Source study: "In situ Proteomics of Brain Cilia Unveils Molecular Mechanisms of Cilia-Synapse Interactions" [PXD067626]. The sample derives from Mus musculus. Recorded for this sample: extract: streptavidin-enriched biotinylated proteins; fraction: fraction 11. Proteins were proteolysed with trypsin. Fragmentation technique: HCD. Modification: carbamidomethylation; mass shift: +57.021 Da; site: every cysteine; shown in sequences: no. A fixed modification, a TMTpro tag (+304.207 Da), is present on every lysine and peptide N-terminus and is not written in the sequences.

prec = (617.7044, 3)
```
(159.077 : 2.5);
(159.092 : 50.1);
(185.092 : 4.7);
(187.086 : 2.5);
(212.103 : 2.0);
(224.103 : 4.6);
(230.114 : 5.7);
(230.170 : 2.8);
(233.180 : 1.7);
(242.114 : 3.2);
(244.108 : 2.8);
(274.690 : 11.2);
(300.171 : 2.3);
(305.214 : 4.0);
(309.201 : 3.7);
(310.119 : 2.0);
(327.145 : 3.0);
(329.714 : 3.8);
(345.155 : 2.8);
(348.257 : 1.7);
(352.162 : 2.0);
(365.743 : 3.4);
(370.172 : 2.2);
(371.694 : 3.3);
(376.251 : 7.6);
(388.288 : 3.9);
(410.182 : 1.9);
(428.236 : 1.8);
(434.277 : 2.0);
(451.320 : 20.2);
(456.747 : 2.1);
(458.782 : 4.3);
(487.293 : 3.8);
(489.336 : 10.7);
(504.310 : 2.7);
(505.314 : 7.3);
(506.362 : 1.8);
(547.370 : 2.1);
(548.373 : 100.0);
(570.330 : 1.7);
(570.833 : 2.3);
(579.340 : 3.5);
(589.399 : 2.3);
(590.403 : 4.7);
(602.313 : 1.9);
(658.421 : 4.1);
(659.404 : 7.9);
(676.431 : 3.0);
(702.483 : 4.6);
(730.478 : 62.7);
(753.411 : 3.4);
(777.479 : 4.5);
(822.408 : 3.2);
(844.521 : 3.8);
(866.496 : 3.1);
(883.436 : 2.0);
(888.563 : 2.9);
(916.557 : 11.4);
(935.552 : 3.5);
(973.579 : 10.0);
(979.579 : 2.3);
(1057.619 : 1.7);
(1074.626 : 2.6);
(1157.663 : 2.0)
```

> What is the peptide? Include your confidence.
ALQLWGTTQPK
Estimated confidence: high, 99%

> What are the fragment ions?
y1 451.320, y2 548.373, y2++ 274.690, y3 676.431, y4 777.479, y6 935.552, b1 376.251, b2 489.336, b4 730.478, b5 916.557, b6 973.579, b7 1074.626, y3-H2O 658.421, y3-NH3 659.404, b8-H2O 1157.663, a1 348.257, a3 589.399, a4 702.483, a5 888.563, internal GT 159.077, internal TQ-H2O 212.103, internal TQ 230.114, internal WG 244.108, internal LW 300.171, internal WGT-H2O 327.145, internal WGT 345.155, Imm-W 159.092, tag ion 305.214

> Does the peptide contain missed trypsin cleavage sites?
It has none.

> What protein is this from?
Disco-interacting protein 2 homolog A (Dip2a, Q8BWT5), residues 290 to 300.

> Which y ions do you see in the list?
y1, y2, y3, y4 and y6.

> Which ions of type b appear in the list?
b1, b2, b4, b5, b6 and b7.